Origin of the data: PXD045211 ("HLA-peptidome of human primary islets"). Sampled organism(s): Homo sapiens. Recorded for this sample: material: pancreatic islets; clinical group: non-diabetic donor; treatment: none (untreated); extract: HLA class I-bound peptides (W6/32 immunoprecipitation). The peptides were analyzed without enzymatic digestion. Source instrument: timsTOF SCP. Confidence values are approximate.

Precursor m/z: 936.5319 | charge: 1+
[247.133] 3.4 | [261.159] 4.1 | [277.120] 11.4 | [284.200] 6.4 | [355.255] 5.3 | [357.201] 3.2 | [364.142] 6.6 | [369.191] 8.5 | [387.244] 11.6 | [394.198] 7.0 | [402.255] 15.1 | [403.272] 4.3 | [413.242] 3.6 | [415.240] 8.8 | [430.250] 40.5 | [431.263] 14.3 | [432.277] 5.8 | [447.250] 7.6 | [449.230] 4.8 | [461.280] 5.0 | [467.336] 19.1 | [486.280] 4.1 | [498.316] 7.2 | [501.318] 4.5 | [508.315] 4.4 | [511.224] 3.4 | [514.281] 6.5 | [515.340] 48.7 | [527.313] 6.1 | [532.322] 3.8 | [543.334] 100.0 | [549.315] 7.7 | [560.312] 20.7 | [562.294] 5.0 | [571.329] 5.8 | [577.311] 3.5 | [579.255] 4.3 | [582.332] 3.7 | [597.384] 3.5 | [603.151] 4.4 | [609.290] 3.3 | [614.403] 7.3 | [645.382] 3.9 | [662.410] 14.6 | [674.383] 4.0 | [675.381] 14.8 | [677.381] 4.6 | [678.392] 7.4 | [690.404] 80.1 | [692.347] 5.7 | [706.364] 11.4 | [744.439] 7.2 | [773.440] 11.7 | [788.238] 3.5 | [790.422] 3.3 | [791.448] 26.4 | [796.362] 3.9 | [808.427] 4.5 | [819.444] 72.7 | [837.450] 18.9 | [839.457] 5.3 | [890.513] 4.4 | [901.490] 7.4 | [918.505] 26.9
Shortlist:
1. KMGLIFEV (95%)
PTMs: none
Monoisotopic mass: 935.5150 Da
Precursor error: +10.2 ppm
Matched intensity: 62%
Neutral mass: 935.525 Da
Residues whose order the peaks leave open: G3-L4
Assigned peaks: 247.133 is y2, 394.198 is y3, 677.381 is y6, 808.427 is y7, 430.250 is b4, 543.334 is b5, 690.404 is b6, 819.444 is b7, 790.422 is y7-H2O, 402.255 is a4, 515.340 is a5, 662.410 is a6, 791.448 is a7, 918.505 is precursor-H2O, 261.159 is internal-IF, 277.120 is internal-FE, 284.200 is internal-GLI, 415.240 is internal-MGLI, 431.263 is internal-GLIF